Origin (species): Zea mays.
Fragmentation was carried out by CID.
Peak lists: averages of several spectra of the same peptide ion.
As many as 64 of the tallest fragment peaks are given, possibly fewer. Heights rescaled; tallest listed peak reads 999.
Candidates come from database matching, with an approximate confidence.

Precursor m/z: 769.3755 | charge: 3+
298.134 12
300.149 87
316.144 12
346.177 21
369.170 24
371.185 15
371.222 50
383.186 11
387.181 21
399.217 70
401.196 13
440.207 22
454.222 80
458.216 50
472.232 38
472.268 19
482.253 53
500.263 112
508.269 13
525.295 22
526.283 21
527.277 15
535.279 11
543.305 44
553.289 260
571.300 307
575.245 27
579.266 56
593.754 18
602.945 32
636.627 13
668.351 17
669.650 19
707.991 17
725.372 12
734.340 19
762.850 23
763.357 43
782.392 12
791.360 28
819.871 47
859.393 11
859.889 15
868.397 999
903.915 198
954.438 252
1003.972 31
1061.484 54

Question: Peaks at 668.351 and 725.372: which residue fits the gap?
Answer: For a gap of 57.021, the match is glycine (G), with residue mass 57.021.

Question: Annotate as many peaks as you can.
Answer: 298.134 is DVT-H2O internal; 300.149 is b3; 316.144 is DVT internal; 346.177 is y4; 371.222 is a4; 387.181 is DVTA internal; 399.217 is b4; 472.268 is a5; 482.253 is b5-H2O; 500.263 is b5; 543.305 is a6; 553.289 is b6-H2O; 571.300 is b6; 575.245 is y7; 593.754 is y13++; 668.351 is b7; 669.650 is y23+++; 707.991 is y24+++; 725.372 is b8; 734.340 is y16++; 762.850 is y17++; 763.357 is p-H2O+++; 782.392 is b9; 791.360 is y18++; 819.871 is y19++; 859.393 is y20-H2O++; 859.889 is y20-NH3++; 868.397 is y20++; 903.915 is y21++; 954.438 is y22++; 1003.972 is y23++; 1061.484 is y24++

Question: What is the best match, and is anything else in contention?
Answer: {"ALDVTAPGGGPLAGGERPDGGN[Deamidated]GGGR": 0.99}